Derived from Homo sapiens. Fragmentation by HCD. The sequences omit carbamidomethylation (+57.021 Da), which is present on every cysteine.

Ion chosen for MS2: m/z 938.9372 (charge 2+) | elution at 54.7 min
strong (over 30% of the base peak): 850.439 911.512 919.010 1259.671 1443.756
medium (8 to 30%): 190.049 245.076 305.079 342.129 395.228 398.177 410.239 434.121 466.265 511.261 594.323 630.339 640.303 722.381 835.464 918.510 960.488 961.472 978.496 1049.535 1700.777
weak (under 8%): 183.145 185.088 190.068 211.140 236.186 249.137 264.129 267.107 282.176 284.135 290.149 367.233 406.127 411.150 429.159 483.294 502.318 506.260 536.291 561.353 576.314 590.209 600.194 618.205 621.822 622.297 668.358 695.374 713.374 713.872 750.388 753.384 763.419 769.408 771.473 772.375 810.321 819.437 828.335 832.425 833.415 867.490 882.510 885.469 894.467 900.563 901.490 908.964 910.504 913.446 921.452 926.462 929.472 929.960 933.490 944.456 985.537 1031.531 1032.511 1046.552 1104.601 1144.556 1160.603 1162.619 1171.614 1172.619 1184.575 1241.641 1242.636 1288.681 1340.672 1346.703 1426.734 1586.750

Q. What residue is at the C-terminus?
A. That is histidine (H).

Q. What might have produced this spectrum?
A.
* [+42.0106]-M[+15.9949]DEPSPLAQPLELNQH | almost certain, 99%

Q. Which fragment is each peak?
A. 245.076 is DE internal, 267.107 is y2-NH3+, 284.135 is y2+, 305.079 is b2+, 342.129 is DEP internal, 395.228 is PSPL internal, 398.177 is y3+, 406.127 is a3+, 410.239 is PLAQ internal, 429.159 is DEPS internal, 434.121 is b3+, 466.265 is PSPLA internal, 511.261 is y4+, 590.209 is a5+, 594.323 is PSPLAQ internal, 600.194 is b5-H2O+, 618.205 is b5+, 621.822 is y11-NH3++, 622.297 is y5-H2O+, 630.339 is y11++, 640.303 is y5+, 695.374 is PLELNQ internal, 713.374 is y13-H2O++, 713.872 is y13-NH3++, 722.381 is y13++, 753.384 is y6+, 828.335 is b7+, 832.425 is y7-H2O+, 833.415 is y7-NH3+, 850.439 is y7+, 960.488 is y8-H2O+, 961.472 is y8-NH3+, 978.496 is y8+, 1031.531 is y9-H2O+, 1032.511 is y9-NH3+, 1049.535 is y9+, 1162.619 is y10+, 1242.636 is y11-NH3+, 1259.671 is y11+, 1346.703 is y12+, 1426.734 is y13-NH3+, 1443.756 is y13+

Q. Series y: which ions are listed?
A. y2, y3, y4, y5, y6, y7, y8, y9, y10, y11, y12 and y13.